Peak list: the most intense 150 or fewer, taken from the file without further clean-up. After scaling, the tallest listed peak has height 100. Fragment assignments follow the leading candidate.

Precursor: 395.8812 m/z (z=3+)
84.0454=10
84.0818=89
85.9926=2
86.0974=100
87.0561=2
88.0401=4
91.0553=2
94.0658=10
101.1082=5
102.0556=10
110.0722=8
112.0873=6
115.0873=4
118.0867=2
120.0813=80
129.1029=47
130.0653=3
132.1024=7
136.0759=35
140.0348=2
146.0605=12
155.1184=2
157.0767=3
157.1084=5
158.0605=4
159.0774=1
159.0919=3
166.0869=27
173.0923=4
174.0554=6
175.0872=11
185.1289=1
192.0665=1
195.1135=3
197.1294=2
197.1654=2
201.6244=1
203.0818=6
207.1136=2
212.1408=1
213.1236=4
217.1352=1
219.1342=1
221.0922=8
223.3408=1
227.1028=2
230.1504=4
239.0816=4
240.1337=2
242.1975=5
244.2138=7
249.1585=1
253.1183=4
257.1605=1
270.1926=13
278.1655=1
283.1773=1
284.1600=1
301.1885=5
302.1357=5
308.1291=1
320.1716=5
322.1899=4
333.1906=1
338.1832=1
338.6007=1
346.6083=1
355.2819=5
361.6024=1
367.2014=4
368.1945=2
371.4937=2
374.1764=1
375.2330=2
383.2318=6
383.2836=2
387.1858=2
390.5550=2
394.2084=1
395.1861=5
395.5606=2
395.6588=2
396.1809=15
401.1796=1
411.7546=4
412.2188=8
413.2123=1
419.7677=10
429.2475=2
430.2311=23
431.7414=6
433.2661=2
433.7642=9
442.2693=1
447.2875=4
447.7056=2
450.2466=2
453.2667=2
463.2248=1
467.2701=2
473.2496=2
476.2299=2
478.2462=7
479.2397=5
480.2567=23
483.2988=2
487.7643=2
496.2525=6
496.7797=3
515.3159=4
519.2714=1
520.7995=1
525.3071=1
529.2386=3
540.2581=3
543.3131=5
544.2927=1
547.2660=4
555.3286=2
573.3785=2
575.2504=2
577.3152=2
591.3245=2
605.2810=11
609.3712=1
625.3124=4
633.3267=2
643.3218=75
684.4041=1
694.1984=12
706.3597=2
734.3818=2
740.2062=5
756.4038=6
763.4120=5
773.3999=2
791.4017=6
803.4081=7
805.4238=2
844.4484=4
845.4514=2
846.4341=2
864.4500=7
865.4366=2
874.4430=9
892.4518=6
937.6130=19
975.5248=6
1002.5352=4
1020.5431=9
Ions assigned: 166.0869 [y1 +F], 253.1183 [y2 +S], 480.2567 [y4 +RA], 643.3218 [y5 +Y], 756.4038 [y6 +I], 230.1504 [b2 +KT], 301.1885 [b3 +A], 430.2311 [b4 +E], 543.3131 [b5 +I], 431.7414 [b7(2+) +YR], 1020.5431 [b9 +AS], 463.2248 [y4-17], 625.3124 [y5-18], 212.1408 [b2-18], 213.1236 [b2-17], 283.1773 [b3-18], 284.1600 [b3-17], 412.2188 [b4-18], 525.3071 [b5-18], 1002.5352 [b9-18], 101.1082 [a1], 515.3159 [a5], 159.0774 [int. AS], 173.0923 [int. TA], 302.1357 [int. TAE], 320.1716 [int. YR], 84.0454 [imm. E-18], 84.0818 [imm. K-17], 86.0974 [imm. L/I], 102.0556 [imm. E], 112.0873 [imm. R-17], 120.0813 [imm. F], 136.0759 [imm. Y]
Proposed peptide: KTAEIYRASF, probability 99%
Elemental formula: C54H84N14O16
Monoisotopic mass: 1184.6190 Da
Error: +2.4 ppm
Intensity explained: 54%
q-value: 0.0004
Residues the ladder does not order: K1-T2

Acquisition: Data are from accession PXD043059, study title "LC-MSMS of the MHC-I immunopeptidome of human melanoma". The sample derives from Homo sapiens. Recorded for this sample: extract: MHC class I immunoprecipitated peptides. Enzyme field: none; sample not digested. These spectra were measured on orbitrap.